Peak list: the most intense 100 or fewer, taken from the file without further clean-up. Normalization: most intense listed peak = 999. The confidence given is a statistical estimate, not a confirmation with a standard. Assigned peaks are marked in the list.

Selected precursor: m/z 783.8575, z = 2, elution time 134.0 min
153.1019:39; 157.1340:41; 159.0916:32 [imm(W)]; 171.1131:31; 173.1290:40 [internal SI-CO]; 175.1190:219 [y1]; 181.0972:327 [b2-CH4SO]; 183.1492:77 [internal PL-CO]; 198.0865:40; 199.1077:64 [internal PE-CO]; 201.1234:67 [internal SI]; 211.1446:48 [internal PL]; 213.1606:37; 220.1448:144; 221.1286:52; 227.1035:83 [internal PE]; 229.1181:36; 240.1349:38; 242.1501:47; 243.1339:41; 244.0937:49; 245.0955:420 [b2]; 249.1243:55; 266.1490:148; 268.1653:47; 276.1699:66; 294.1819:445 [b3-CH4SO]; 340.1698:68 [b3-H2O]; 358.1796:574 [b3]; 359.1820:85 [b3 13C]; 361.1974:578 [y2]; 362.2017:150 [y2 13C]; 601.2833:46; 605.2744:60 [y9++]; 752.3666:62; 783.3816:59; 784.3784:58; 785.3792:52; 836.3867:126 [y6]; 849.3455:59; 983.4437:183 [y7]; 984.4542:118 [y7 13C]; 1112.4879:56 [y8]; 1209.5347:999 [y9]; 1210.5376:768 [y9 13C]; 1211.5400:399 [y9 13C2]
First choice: M(+15.99)PLPEFSIC(+57.02)DWR - high
PTMs: oxidation on M1 and carbamidomethylation on C9; Elemental formula: C70H103N17O20S2; Monoisotopic mass: 1565.7007 Da; Bond coverage: 7 of 11

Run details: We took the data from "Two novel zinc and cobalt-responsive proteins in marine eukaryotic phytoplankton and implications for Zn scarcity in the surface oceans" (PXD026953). Proteins were digested with trypsin. Mass spectrometer used: Q Exactive.